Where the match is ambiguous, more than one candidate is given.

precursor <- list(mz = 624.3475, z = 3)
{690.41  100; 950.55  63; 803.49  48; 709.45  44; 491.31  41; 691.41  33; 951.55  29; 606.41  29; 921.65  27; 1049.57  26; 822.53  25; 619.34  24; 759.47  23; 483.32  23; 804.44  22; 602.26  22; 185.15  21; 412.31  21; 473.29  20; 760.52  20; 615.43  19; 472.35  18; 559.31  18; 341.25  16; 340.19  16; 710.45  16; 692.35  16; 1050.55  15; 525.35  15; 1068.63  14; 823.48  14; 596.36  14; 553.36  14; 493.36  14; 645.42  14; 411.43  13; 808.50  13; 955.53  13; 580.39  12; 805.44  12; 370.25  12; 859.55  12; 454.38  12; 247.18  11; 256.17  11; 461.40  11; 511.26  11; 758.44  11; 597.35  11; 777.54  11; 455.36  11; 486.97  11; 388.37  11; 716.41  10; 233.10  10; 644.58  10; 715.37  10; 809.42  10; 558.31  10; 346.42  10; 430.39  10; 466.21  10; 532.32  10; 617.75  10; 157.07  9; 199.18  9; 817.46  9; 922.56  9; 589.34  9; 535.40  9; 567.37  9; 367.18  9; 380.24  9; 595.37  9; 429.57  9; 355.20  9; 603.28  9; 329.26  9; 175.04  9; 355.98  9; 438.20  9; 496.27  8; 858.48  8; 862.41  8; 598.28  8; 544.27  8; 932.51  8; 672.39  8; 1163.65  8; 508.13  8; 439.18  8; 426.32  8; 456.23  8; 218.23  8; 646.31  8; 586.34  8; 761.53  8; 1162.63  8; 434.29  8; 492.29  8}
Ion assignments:
b2	185.15
y2	218.23
b3	256.17
y3-18	329.26
y4	434.29
b9^2	461.40
y5-18	473.29
b5	483.32
y5	491.31
y5 M+1	492.29
y10^2	525.35
b6	580.39
y6	619.34
y7-18	672.39
y7	690.41
y7 M+1	691.41
b7	709.45
b7 M+1	710.45
y8	803.49
y8 M+1	804.44
y15^2	808.50
b8	822.53
b8 M+1	823.48
b9	921.65
b9 M+1	922.56
y9	950.55
y9 M+1	951.55
y10	1049.57
y10 M+1	1050.55
b10	1068.63
y11	1162.63
Proposed peptide: IAAINPEIVFIAQGSEAK, probability 0.99
Calculated mass: 1870.0200 Da
Share of listed intensity explained: 48%
Bonds covered: 13 of 17
Precursor neutral mass: 1870.021 Da
Residues the ladder does not order: I1-A2, I4-N5, S15-E16, A17-K18

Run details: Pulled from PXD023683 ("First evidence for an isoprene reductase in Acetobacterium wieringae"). The sample: organism: enrichment culture (Acetobacterium wieringae and Comamonas sp.); material: cells; medium: H2/bicarbonate minimal medium; treatment: no isoprene; time: 10 days. Digestion of the proteins employed trypsin. Peptides were fragmented with HCD and the spectra were recorded on Orbitrap Fusion Lumos. Fragment m/z values are accurate only to about 0.5.